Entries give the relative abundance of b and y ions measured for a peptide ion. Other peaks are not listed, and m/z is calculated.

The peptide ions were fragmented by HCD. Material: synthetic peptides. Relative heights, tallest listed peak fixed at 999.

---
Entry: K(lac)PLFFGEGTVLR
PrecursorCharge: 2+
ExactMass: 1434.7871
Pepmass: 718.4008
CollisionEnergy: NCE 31
mzs: [175.12, 288.20, 298.18, 387.27, 411.26, 439.74, 488.32, 545.34, 558.33, 618.34, 631.34, 674.38, 705.40, 731.40, 762.42, 878.47, 891.46, 948.48, 1025.54, 1138.63, 1235.68, 1261.68]
intensities: [578, 53, 532, 21, 999, 24, 17, 256, 289, 357, 16, 96, 25, 518, 14, 817, 55, 28, 926, 491, 316, 30]
ann: ["y1", "y2", "b2", "y3", "b3", "y8^2", "y4", "y5", "b4", "y11^2", "b11^2", "y6", "b5", "y7", "b6", "y8", "b7", "b8", "y9", "y10", "y11", "b11"]

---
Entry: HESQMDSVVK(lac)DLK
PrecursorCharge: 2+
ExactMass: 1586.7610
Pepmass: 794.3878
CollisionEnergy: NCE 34
mzs: [147.11, 260.20, 267.11, 354.14, 375.22, 482.20, 575.34, 613.24, 674.41, 728.27, 773.48, 815.30, 860.51, 914.37, 975.54, 1013.44, 1106.58, 1213.55, 1234.63, 1321.67, 1328.58, 1441.66, 1450.71]
intensities: [229, 372, 999, 96, 213, 135, 388, 68, 233, 202, 32, 119, 185, 256, 123, 247, 168, 71, 65, 461, 218, 27, 209]
ann: ["y1", "y2", "b2", "b3", "y3", "b4", "y4", "b5", "y5", "b6", "y6", "b7", "y7", "b8", "y8", "b9", "y9", "b10", "y10", "y11", "b11", "b12", "y12"]

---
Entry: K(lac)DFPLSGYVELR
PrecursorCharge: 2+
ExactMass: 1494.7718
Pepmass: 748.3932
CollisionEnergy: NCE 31
mzs: [175.12, 288.20, 316.15, 417.25, 463.22, 516.31, 517.29, 590.82, 673.36, 679.38, 736.40, 823.43, 936.51, 980.47, 1033.57, 1180.64, 1295.66]
intensities: [220, 189, 741, 111, 572, 132, 82, 119, 9, 33, 191, 319, 215, 13, 999, 188, 72]
ann: ["y1", "y2", "b2", "y3", "b3", "y4", "y9^2", "y10^2", "b5", "y5", "y6", "y7", "y8", "b8", "y9", "y10", "y11"]

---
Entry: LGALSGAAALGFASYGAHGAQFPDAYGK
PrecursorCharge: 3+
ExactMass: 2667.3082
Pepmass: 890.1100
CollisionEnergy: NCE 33
mzs: [147.11, 171.11, 204.13, 242.15, 355.23, 367.20, 438.23, 442.27, 499.29, 553.26, 595.78, 641.36, 650.31, 741.34, 784.86, 797.38, 820.38, 893.91, 922.42, 925.44, 978.97, 996.48, 1014.48, 1050.00, 1053.50, 1114.03, 1157.55, 1190.56, 1249.61, 1261.60, 1261.61, 1318.62, 1481.68, 1568.71, 1639.75, 1786.82, 1843.84, 1956.92]
intensities: [186, 758, 354, 999, 68, 334, 367, 54, 45, 114, 56, 77, 647, 52, 119, 320, 152, 107, 269, 77, 155, 141, 161, 94, 297, 61, 63, 222, 125, 117, 117, 257, 112, 192, 198, 63, 122, 59]
ann: ["y1", "b2", "y2", "b3", "b4", "y3", "y4", "b5", "b6", "y5", "y11^2", "b8", "y6", "y14^2", "y15^2", "y7", "y16^2", "y17^2", "y18^2", "y8", "y19^2", "y9", "y20^2", "y21^2", "y10", "y23^2", "y24^2", "y11", "y26^2", "y12", "b27^2", "y13", "y14", "y15", "y16", "y17", "y18", "y19"]

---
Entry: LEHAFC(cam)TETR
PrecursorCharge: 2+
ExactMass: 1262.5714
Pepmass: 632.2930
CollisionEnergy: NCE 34
mzs: [175.12, 243.13, 276.17, 380.19, 405.21, 451.23, 506.26, 511.23, 575.75, 598.30, 666.29, 813.36, 884.39, 1021.45, 1150.49]
intensities: [229, 48, 328, 460, 28, 129, 104, 746, 56, 65, 274, 768, 999, 246, 21]
ann: ["y1", "b2", "y2", "b3", "y3", "b4", "y4", "y8^2", "y9^2", "b5", "y5", "y6", "y7", "y8", "y9"]

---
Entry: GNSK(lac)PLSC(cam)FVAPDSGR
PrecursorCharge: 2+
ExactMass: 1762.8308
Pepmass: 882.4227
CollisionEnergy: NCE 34
mzs: [172.07, 175.12, 232.14, 259.10, 319.17, 434.20, 459.22, 531.25, 602.29, 701.36, 848.43]
intensities: [222, 959, 166, 247, 883, 79, 76, 999, 964, 411, 349]
ann: ["b2", "y1", "y2", "b3", "y3", "y4", "b4", "y5", "y6", "y7", "y8"]

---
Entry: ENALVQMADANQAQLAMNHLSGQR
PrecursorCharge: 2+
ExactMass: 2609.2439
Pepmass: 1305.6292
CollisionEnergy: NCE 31
mzs: [175.12, 244.09, 303.18, 315.13, 360.20, 428.21, 447.23, 527.28, 560.32, 655.34, 697.37, 786.38, 811.42, 819.91, 857.42, 912.94, 942.46, 972.45, 978.46, 1013.49, 1042.49, 1043.48, 1082.52, 1092.03, 1126.58, 1154.54, 1184.09, 1218.57, 1254.64, 1325.67, 1453.73, 1567.78, 1597.76, 1638.81, 1753.84, 1824.88, 1955.92]
intensities: [806, 308, 201, 988, 401, 642, 999, 358, 366, 294, 420, 150, 576, 41, 114, 93, 363, 72, 49, 762, 217, 399, 58, 99, 487, 26, 34, 190, 173, 532, 10, 168, 35, 147, 139, 141, 74]
ann: ["y1", "b2", "y2", "b3", "y3", "b4", "y4", "b5", "y5", "b6", "y6", "b7", "y7", "y15^2", "b8", "y17^2", "y8", "b9", "y18^2", "y9", "y19^2", "b10", "b20^2", "y20^2", "y10", "b22^2", "y22^2", "b23^2", "y11", "y12", "y13", "y14", "b15", "y15", "y16", "y17", "y18"]

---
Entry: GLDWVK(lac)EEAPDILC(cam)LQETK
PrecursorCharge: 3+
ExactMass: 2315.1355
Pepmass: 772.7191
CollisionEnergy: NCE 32
mzs: [147.11, 248.16, 377.20, 386.21, 389.69, 505.26, 571.29, 599.29, 618.35, 922.97, 1130.06, 1216.62]
intensities: [613, 999, 515, 19, 58, 959, 79, 298, 951, 63, 49, 21]
ann: ["y1", "y2", "y3", "b6^2", "y6^2", "y4", "b5", "b10^2", "y5", "y15^2", "y18^2", "y10"]

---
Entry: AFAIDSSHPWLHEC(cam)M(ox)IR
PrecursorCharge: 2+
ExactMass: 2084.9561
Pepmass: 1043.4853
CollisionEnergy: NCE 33
mzs: [175.12, 219.11, 288.20, 290.15, 403.23, 518.26, 829.38, 1112.52]
intensities: [999, 558, 101, 740, 90, 114, 430, 131]
ann: ["y1", "b2", "y2", "b3", "b4", "b5", "b8", "b10"]

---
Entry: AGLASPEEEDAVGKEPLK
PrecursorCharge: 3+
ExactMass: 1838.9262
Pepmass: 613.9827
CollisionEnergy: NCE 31
mzs: [129.07, 147.11, 242.15, 260.20, 313.19, 357.25, 400.22, 421.26, 486.29, 607.82, 671.41, 672.34, 720.86, 764.38, 770.48, 799.90, 841.51, 847.42, 856.44, 884.95, 956.54, 1085.58, 1214.63, 1343.67]
intensities: [154, 705, 611, 86, 150, 345, 172, 63, 377, 64, 251, 99, 999, 272, 134, 341, 114, 64, 117, 74, 41, 43, 126, 72]
ann: ["b2", "y1", "b3", "y2", "b4", "y3", "b5", "y8^2", "y4", "y11^2", "y6", "y12^2", "y13^2", "y14^2", "y7", "y15^2", "y8", "b17^2", "y16^2", "y17^2", "y9", "y10", "y11", "y12"]

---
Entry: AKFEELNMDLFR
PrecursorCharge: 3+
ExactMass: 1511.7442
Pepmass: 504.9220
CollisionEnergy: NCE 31
mzs: [175.12, 200.14, 218.14, 322.19, 341.17, 347.21, 435.27, 476.25, 550.30, 605.29, 657.31, 681.34, 718.38, 721.36, 795.38, 832.42, 963.46, 1037.51]
intensities: [999, 35, 21, 153, 44, 15, 238, 21, 319, 80, 12, 187, 27, 2, 125, 49, 2, 6]
ann: ["y1", "b2", "y3^2", "y2", "y5^2", "b3", "y3", "b4", "y4", "b5", "y10^2", "y5", "b6", "y11^2", "y6", "b7", "b8", "y8"]

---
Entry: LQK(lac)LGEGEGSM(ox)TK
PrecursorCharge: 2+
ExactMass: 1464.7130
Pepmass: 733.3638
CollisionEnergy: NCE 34
mzs: [147.11, 242.15, 248.16, 395.20, 442.27, 539.25, 555.35, 612.79, 725.31, 854.36, 911.38, 984.50, 1024.46, 1224.58]
intensities: [164, 419, 84, 44, 902, 180, 37, 39, 362, 72, 999, 270, 523, 463]
ann: ["y1", "b2", "y2", "y3", "b3", "y5", "b4", "y11^2", "y7", "y8", "y9", "b9", "y10", "y11"]

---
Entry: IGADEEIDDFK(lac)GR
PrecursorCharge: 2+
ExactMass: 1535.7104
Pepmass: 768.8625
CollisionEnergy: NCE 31
mzs: [171.11, 175.12, 232.14, 242.15, 357.18, 405.19, 432.26, 486.22, 526.26, 579.32, 615.26, 648.29, 653.30, 683.81, 694.35, 728.35, 809.38, 843.37, 922.46, 1051.51, 1180.55, 1295.57, 1366.61, 1423.63]
intensities: [696, 734, 386, 218, 341, 54, 197, 66, 59, 368, 167, 4, 13, 9, 521, 27, 999, 5, 858, 400, 299, 304, 75, 337]
ann: ["b2", "y1", "y2", "b3", "b4", "y6^2", "y3", "b5", "y8^2", "y4", "b6", "y10^2", "b11^2", "y11^2", "y5", "b7", "y6", "b8", "y7", "y8", "y9", "y10", "y11", "y12"]

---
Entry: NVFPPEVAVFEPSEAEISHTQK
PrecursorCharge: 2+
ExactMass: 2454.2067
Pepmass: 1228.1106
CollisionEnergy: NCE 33
mzs: [147.11, 214.12, 361.19, 376.22, 513.28, 600.31, 713.39, 783.40, 913.47, 1048.02, 1129.55, 1226.60, 1355.64, 1502.71, 1601.78, 1672.82, 1771.89, 1997.98]
intensities: [110, 666, 326, 109, 310, 422, 161, 82, 92, 919, 71, 999, 244, 410, 229, 223, 102, 100]
ann: ["y1", "b2", "b3", "y3", "y4", "y5", "y6", "b7", "y8", "y19^2", "y10", "y11", "y12", "y13", "y14", "y15", "y16", "y18"]